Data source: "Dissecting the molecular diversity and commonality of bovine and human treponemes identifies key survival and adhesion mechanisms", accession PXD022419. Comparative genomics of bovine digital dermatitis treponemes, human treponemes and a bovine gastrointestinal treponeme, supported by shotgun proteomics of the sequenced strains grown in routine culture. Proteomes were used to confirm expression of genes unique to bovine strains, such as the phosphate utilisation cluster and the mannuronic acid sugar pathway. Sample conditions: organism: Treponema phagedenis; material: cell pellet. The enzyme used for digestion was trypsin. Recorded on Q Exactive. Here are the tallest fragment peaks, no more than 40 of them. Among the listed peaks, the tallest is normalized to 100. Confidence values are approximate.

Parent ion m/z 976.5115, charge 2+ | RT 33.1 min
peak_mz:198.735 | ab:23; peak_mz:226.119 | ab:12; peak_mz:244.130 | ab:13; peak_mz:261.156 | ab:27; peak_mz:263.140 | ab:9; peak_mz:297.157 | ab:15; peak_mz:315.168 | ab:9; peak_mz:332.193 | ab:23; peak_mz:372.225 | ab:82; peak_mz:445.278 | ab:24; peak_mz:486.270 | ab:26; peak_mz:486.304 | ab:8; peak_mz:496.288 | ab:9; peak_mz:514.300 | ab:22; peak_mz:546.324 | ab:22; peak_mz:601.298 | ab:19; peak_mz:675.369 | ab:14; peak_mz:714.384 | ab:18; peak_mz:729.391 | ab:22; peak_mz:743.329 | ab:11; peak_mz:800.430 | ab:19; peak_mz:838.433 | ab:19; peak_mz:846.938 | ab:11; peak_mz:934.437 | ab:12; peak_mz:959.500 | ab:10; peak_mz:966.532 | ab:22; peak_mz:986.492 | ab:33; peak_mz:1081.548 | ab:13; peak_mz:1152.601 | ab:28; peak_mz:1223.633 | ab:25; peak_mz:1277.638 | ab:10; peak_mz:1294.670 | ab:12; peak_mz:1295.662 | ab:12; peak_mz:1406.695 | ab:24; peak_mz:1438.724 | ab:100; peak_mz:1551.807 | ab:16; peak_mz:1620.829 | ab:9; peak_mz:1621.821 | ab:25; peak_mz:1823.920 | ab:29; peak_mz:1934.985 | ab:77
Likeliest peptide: KANSLGSAAADKYETLANK 0.99
Formula: C83H138N24O30; Theoretical neutral mass: 1951.0011 Da; Mass error: +3.8 ppm; Share of listed intensity explained: 65%; Backbone bonds with an ion: 14 of 18; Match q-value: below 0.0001; Precursor neutral mass: 1951.008 Da; Order not shown by the fragments: A2-S4, G6-S7, N18-K19
Ion assignments:
mz,ion
261.156,y2
332.193,y3
445.278,y4
546.324,y5
675.369,y6
838.433,y7
966.532,y8
1081.548,y9
1152.601,y10
1223.633,y11
1294.670,y12
1438.724,y14
1551.807,y15
1823.920,y18
514.300,b5
729.391,b8
800.430,b9
986.492,b11
1406.695,b14
1620.829,b16
244.130,y2-NH3
315.168,y3-NH3
1621.821,y16-NH3
297.157,b3-NH3
496.288,b5-H2O
486.304,a5
1295.662,y12 13C